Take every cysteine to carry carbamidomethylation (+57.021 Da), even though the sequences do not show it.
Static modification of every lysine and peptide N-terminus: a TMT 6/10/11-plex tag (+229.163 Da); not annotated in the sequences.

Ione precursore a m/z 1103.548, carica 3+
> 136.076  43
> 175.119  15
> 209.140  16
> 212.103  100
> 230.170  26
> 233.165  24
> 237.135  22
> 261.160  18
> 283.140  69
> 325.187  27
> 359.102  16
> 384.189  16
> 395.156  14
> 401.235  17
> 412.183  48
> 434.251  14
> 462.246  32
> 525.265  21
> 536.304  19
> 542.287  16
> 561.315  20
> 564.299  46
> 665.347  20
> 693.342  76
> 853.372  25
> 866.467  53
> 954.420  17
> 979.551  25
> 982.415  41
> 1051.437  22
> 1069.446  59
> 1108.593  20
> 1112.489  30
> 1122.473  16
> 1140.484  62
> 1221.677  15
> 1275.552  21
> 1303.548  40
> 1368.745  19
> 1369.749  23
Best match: GGGYECESAYPNAELIFLEIPNIHVMR [0.99]
Formula: C145[13C]4H227N36[15N]O44S2; Bond coverage: 15 of 26; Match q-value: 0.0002
Peak identities: imm. Y 136.076 | y1 175.119 | int HV-CO 209.140 | int PN 212.103 | whole tag 230.170 | int IF-CO 233.165 | int HV 237.135 | int IF 261.160 | int PNA 283.140 | int IPN 325.187 | b3 401.235 | int PNAE 412.183 | int PNIH 462.246 | y4-NH3 525.265 | a4 536.304 | y4 542.287 | int PNIHV 561.315 | b4 564.299 | a5 665.347 | b5 693.342 | b6 853.372 | y7 866.467 | a7 954.420 | y8 979.551 | b7 982.415 | b8-H2O 1051.437 | b8 1069.446 | y9 1108.593 | a9 1112.489 | b9-H2O 1122.473 | b9 1140.484 | y10 1221.677 | a10 1275.552 | b10 1303.548 | y11 1368.745 | y11 M+1 1369.749

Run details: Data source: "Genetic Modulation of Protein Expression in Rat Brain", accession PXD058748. Sample source (organism): Rattus norvegicus. Sample conditions: material: whole brain. The protease here was trypsin. How were the spectra acquired? On Orbitrap Fusion, using HCD.